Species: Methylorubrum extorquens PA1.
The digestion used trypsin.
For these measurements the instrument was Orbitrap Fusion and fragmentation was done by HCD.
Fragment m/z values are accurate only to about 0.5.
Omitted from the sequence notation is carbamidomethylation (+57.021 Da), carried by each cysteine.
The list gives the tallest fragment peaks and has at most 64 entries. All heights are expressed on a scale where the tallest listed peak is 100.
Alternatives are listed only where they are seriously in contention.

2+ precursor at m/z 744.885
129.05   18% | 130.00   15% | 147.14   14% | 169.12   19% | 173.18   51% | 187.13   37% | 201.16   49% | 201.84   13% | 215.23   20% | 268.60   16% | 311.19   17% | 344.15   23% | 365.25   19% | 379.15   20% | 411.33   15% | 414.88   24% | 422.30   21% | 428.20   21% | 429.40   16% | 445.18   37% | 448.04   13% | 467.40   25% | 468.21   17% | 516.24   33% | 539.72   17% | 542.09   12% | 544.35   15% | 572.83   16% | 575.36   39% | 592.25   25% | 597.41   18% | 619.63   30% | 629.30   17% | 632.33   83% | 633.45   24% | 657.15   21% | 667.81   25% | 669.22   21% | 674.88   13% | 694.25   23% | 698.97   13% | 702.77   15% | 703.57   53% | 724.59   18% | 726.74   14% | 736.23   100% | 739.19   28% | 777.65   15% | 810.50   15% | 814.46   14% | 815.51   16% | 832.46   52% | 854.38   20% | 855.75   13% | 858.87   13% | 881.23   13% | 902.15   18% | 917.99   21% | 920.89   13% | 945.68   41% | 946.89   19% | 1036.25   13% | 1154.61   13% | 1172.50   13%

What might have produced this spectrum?
TVEDVIEAGPLKAM(+15.99)
Probability: 0.99

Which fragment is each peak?
173.18 is a2; 201.16 is b2; 365.25 is y3; 445.18 is b4; 516.24 is a5; 544.35 is b5; 575.36 is y5; 629.30 is a6; 632.33 is y6; 633.45 is y6 isotope; 703.57 is y7; 736.23 is parent-H2O 2+; 814.46 is y8-H2O; 832.46 is y8; 945.68 is y9

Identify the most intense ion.
m/z: 736.23 | Ion: parent-H2O 2+ | Description: the whole peptide after loss of water

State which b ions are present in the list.
b2, b4 and b5.